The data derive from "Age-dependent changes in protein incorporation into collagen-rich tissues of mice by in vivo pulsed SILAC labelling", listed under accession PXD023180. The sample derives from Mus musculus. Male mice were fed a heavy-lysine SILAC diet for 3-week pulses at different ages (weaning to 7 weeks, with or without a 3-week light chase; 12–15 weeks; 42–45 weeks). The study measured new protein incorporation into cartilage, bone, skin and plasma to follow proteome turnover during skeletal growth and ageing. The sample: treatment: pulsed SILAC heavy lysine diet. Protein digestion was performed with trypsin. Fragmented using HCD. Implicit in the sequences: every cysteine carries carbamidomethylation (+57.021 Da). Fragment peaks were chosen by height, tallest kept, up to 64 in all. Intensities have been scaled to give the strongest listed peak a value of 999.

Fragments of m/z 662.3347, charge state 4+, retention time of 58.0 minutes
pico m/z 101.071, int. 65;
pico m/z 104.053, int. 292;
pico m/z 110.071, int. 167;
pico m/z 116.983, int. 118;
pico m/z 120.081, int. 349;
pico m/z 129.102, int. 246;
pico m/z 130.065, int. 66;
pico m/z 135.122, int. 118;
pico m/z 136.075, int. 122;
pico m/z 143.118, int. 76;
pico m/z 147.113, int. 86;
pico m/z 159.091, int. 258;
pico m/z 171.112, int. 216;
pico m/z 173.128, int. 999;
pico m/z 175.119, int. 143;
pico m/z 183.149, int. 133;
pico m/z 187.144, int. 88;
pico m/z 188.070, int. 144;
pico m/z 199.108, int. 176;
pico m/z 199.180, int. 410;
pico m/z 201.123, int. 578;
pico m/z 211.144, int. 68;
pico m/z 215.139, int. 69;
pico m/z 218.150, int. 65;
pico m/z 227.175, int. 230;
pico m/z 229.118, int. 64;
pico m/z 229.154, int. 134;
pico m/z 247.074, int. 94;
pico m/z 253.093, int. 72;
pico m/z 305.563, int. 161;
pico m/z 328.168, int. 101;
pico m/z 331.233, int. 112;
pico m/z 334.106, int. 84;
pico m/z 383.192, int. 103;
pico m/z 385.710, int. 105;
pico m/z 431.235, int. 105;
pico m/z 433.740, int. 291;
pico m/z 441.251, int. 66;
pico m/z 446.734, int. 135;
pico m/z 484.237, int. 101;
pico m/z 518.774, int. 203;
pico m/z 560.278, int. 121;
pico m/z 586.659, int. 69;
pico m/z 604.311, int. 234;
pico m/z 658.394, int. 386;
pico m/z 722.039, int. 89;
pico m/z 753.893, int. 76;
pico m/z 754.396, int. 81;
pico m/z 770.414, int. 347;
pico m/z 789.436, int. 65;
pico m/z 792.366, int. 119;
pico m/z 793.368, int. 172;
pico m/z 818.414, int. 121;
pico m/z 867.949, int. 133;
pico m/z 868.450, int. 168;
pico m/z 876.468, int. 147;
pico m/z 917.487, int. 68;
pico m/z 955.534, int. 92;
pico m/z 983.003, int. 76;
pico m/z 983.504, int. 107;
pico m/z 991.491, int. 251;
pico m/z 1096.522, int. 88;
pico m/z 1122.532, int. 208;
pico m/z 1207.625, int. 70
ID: TPIGDPTMVVEWLHDGKPLEAANR
Probability: 0.90
Molecular formula: C117H184N32O36S
Mass error: -6.6 ppm
Matched intensity: 32%
Backbone bonds with an ion: 13 of 23
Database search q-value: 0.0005
Protein match: Titin (Ttn, A2ASS6)
Position in protein: 1733-1756
Measured neutral mass: 2645.310 Da
Order not shown by the fragments: T1-P2, I3-D5, P6-T7, W12-L13, H14-D15, G16-K17, P18-L19, A21-N23
Explained peaks:
pico m/z 101.071, int. 65 = none;
pico m/z 104.053, int. 292 = imm M;
pico m/z 110.071, int. 167 = imm H;
pico m/z 116.983, int. 118 = none;
pico m/z 120.081, int. 349 = none;
pico m/z 129.102, int. 246 = none;
pico m/z 130.065, int. 66 = none;
pico m/z 135.122, int. 118 = none;
pico m/z 136.075, int. 122 = none;
pico m/z 143.118, int. 76 = none;
pico m/z 147.113, int. 86 = none;
pico m/z 159.091, int. 258 = imm W;
pico m/z 171.112, int. 216 = a2;
pico m/z 173.128, int. 999 = none;
pico m/z 175.119, int. 143 = y1;
pico m/z 183.149, int. 133 = none;
pico m/z 187.144, int. 88 = none;
pico m/z 188.070, int. 144 = none;
pico m/z 199.108, int. 176 = b2;
pico m/z 199.180, int. 410 = none;
pico m/z 201.123, int. 578 = none;
pico m/z 211.144, int. 68 = none;
pico m/z 215.139, int. 69 = none;
pico m/z 218.150, int. 65 = none;
pico m/z 227.175, int. 230 = none;
pico m/z 229.118, int. 64 = none;
pico m/z 229.154, int. 134 = none;
pico m/z 247.074, int. 94 = none;
pico m/z 253.093, int. 72 = none;
pico m/z 305.563, int. 161 = none;
pico m/z 328.168, int. 101 = none;
pico m/z 331.233, int. 112 = none;
pico m/z 334.106, int. 84 = none;
pico m/z 383.192, int. 103 = internal-PIGD;
pico m/z 385.710, int. 105 = y7 2+;
pico m/z 431.235, int. 105 = y4;
pico m/z 433.740, int. 291 = none;
pico m/z 441.251, int. 66 = none;
pico m/z 446.734, int. 135 = none;
pico m/z 484.237, int. 101 = b5;
pico m/z 518.774, int. 203 = none;
pico m/z 560.278, int. 121 = y5;
pico m/z 586.659, int. 69 = none;
pico m/z 604.311, int. 234 = y11 2+;
pico m/z 658.394, int. 386 = none;
pico m/z 722.039, int. 89 = none;
pico m/z 753.893, int. 76 = y13 2+;
pico m/z 754.396, int. 81 = y13 2+ M+1;
pico m/z 770.414, int. 347 = y7;
pico m/z 789.436, int. 65 = none;
pico m/z 792.366, int. 119 = none;
pico m/z 793.368, int. 172 = none;
pico m/z 818.414, int. 121 = y14 2+;
pico m/z 867.949, int. 133 = y15 2+;
pico m/z 868.450, int. 168 = y15 2+ M+1;
pico m/z 876.468, int. 147 = none;
pico m/z 917.487, int. 68 = y16 2+;
pico m/z 955.534, int. 92 = y9;
pico m/z 983.003, int. 76 = y17 2+;
pico m/z 983.504, int. 107 = y17 2+ M+1;
pico m/z 991.491, int. 251 = none;
pico m/z 1096.522, int. 88 = none;
pico m/z 1122.532, int. 208 = none;
pico m/z 1207.625, int. 70 = y11